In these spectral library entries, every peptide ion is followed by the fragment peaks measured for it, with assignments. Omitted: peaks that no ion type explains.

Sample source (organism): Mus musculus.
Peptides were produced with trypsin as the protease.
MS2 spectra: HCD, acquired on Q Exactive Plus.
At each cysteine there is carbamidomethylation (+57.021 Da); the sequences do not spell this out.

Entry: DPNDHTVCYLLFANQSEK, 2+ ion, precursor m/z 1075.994
185.093 = 12 = a2+
212.103 = 11 = int. PN
233.165 = 12 = int. LF-CO
243.109 = 11 = int. NQ
253.094 = 13 = int. DH
258.145 = 15 = y2-H2O+
261.157 = 14 = int. LF
327.131 = 25 = b3+
363.187 = 43 = y3+
437.185 = 17 = int. CYL
442.155 = 19 = b4+
464.187 = 26 = int. PNDH
473.236 = 12 = y4-H2O+
474.222 = 18 = y4-NH3+
491.246 = 27 = y4+
551.221 = 19 = a5+
565.235 = 19 = int. PNDHT
579.216 = 31 = b5+
588.267 = 15 = y5-NH3+
605.289 = 63 = y5+
608.264 = 14 = b10++
659.301 = 12 = y6-NH3+
662.251 = 15 = b6-H2O+
664.307 = 23 = int. PNDHTV
676.326 = 81 = y6+
680.261 = 39 = b6+
761.317 = 27 = b7-H2O+
779.327 = 25 = b7+
806.362 = 12 = y7-NH3+
823.394 = 88 = y7+
846.418 = 17 = y14-H2O++
855.427 = 30 = y14++
919.454 = 11 = y8-NH3+
936.474 = 58 = y8+
939.361 = 21 = b8+
1009.475 = 35 = y17-H2O++
1018.480 = 100 = y17++
1049.566 = 37 = y9+
1066.997 = 32 = precursor-H2O++
1102.424 = 28 = b9+
1197.503 = 13 = b10-H2O+
1212.624 = 33 = y10+
1215.505 = 47 = b10+
1328.589 = 45 = b11+
1355.639 = 12 = y11-NH3+
1372.656 = 77 = y11+
1471.724 = 54 = y12+
1475.658 = 27 = b12+
1546.704 = 18 = b13+
1572.772 = 56 = y13+
1709.841 = 16 = y14+
Assignment confidence: 0.99

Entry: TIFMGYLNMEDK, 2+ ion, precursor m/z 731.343
102.055 = 11 = immonium E
104.053 = 5 = immonium M
120.081 = 70 = immonium F
129.102 = 23 = y1-H2O+
130.087 = 12 = y1-NH3+
136.076 = 35 = immonium Y
147.113 = 15 = y1+
187.144 = 100 = a2+
197.128 = 10 = b2-H2O+
215.139 = 62 = b2+
262.140 = 5 = y2+
362.207 = 12 = b3+
373.169 = 5 = y3-H2O+
522.223 = 8 = y4+
636.263 = 16 = y5+
749.347 = 14 = y6+
969.432 = 38 = y8+
1100.475 = 16 = y9+
1247.538 = 19 = y10+
Assignment confidence: 0.99

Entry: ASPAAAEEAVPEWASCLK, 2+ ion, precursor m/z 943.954
147.113 = 9 = y1+
214.118 = 14 = int. AAA
228.134 = 7 = a3+
238.119 = 5 = b3-H2O+
240.133 = 22 = int. PAA
256.129 = 6 = b3+
311.171 = 15 = int. PAAA
327.167 = 9 = b4+
380.194 = 5 = b5-H2O+
398.205 = 9 = b5+
401.167 = 6 = int. AAEE
420.225 = 7 = y3+
440.214 = 9 = int. PAAAE
484.220 = 5 = int. PEWA
507.259 = 13 = y4+
569.256 = 10 = int. PAAAEE
578.296 = 11 = y5+
598.282 = 6 = b7+
709.316 = 7 = b8-H2O+
764.373 = 15 = y6+
780.358 = 5 = b9-H2O+
798.359 = 9 = b9+
972.468 = 11 = y8-H2O+
990.469 = 100 = y8+
1089.537 = 20 = y9+
1160.575 = 18 = y10+
1271.609 = 5 = y11-H2O+
1289.619 = 14 = y11+
1418.657 = 17 = y12+
1489.693 = 16 = y13+
1560.726 = 6 = y14+
Assignment confidence: 0.99